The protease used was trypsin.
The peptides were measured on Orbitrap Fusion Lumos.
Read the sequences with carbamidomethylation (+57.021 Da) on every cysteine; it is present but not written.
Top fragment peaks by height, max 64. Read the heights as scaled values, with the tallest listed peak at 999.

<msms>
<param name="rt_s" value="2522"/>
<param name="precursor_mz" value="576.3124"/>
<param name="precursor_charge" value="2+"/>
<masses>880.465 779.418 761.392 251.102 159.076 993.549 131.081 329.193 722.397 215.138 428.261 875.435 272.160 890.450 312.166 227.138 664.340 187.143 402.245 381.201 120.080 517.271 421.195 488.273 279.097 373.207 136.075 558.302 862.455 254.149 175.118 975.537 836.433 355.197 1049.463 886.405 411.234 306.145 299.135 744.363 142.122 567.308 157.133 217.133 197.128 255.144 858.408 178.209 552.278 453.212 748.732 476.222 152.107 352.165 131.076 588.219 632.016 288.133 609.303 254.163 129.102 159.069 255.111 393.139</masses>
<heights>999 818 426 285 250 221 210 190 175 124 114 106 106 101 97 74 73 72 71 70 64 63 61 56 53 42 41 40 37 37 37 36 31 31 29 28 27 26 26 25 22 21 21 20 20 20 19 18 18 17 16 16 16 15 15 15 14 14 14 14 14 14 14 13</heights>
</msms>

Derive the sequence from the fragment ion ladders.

With m/z 576.3124 and charge 2+, the precursor has a neutral mass of 1150.610 Da.

y series, C-terminal end first, starting from the mass of water plus a proton (19.018):
y1 175.118: +156.100 = R
y3 329.193: +154.075 = a gap (could be G + P, in either order)
y4 428.261: +99.068 = V
y6 722.397: +294.136 = perhaps F + F
y7 779.418: +57.021 = G
y9 993.549: +214.131 = a gap (could be L/I + T, in either order)
Spacing between the final y ion and MH+: 158.07 = a gap (could be A + S, or G + T, in either order)

b series, N-terminal end first, starting from the mass of a proton (1.007):
b2 159.076: +158.069 = a gap (could be A + S, or G + T, in either order)
b3 272.160: +113.084 = L/I
b4 373.207: +101.047 = T

Partial sequence: [gap 158.069]LTG[gap 294.136]V[gap 154.075]R. Read L as L or I.

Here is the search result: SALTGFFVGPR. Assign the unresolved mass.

Gap 158.069 -> SA (158.069)
Gap 294.136 -> FF (294.137)
Gap 154.075 -> GP (154.074)
Whole peptide: calculated 1150.613 Da, measured 1150.610.

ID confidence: almost certain, 99%
Peak labels:
| m/z | ion |
|---|---|
| 120.080 | imm F |
| 131.081 | a2 |
| 159.076 | b2 |
| 175.118 | y1 |
| 187.143 | internal-LT-CO |
| 197.128 | internal-LT-H2O |
| 215.138 | internal-LT |
| 254.149 | b3-H2O |
| 254.163 | y2-H2O |
| 255.144 | y2-NH3 |
| 272.160 | b3 |
| 288.133 | internal-TGF-H2O |
| 306.145 | internal-TGF |
| 312.166 | y3-NH3 |
| 329.193 | y3 |
| 352.165 | internal-GFF |
| 355.197 | b4-H2O |
| 373.207 | b4 |
| 411.234 | y4-NH3 |
| 428.261 | y4 |
| 453.212 | internal-TGFF |
| 488.273 | y9-H2O^2 |
| 558.302 | y5-NH3 |
| 567.308 | p-H2O^2 |
| 722.397 | y6 |
| 779.418 | y7 |
| 975.537 | y9-H2O |
| 993.549 | y9 |
Looks chimeric with: DYNPFDLNR [z=2] - b2 279.097, b3 393.139, y3 402.245, y4 517.271, y5 664.340, y6 761.392, y7 875.435